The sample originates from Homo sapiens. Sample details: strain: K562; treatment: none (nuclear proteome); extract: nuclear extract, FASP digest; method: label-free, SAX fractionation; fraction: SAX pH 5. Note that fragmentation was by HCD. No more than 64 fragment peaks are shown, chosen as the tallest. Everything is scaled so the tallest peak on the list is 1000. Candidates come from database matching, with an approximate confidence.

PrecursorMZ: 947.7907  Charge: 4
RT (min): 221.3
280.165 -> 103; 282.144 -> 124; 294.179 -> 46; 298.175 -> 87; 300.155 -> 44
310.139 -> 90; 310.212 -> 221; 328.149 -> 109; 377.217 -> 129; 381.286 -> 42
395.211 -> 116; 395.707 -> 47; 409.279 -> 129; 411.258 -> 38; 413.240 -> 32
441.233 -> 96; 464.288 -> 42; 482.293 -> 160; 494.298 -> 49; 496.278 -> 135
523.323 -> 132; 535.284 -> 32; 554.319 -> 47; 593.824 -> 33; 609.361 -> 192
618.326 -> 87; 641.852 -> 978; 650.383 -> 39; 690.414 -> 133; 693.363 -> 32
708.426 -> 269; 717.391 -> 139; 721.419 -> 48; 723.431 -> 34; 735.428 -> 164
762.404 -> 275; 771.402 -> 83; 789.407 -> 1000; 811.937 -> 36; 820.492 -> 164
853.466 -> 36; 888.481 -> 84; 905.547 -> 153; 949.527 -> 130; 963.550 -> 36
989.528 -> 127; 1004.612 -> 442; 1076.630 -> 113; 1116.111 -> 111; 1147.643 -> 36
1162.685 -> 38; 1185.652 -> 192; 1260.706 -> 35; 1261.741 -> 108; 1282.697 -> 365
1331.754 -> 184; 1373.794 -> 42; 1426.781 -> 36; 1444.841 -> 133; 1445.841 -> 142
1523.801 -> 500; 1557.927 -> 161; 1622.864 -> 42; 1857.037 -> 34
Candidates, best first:
1. LAPVTPGVGLVPTEILPTTPVIVPGSPPVTVPGSTATQK	90%
PTMs: none
Chemical formula: C174H291N41O52
Calculated mass: 3787.1387 Da
Error: -1.3 ppm
Share of listed intensity explained: 80%
Bonds covered: 16 of 38
Observed mass: 3787.134 Da
Interpreted peaks: internal-PVT-H2O 280.17, internal-SPP 282.14, internal-PPV 294.18, internal-PVT 298.18, internal-PTT 300.16, internal-PTE-H2O 310.14, internal-LVP 310.21, internal-PTE 328.15, y8++ 395.21, internal-PVIV 409.28, internal-LVPT 411.26, internal-LPTT 413.24, internal-PTEI 441.23, b5-H2O 464.29, b5 482.29, internal-PPVTV 494.30, internal-PTTPV 496.28, internal-PGVGLV 523.32, internal-PGSPPV 535.28, internal-PTEIL 554.32, internal-PTTPVI 609.36, y13++ 641.85, b8 735.43, y16++ 762.40, y8-H2O 771.40, y8 789.41, y17++ 811.94, y9 888.48, b10 905.55, y10 989.53, b11 1004.61, y23++ 1116.11, y12 1185.65, y13 1282.70, b14 1331.75, y15 1426.78, b15 1444.84, b15 13C 1445.84, y16 1523.80, b16 1557.93, y17 1622.86, b19 1857.04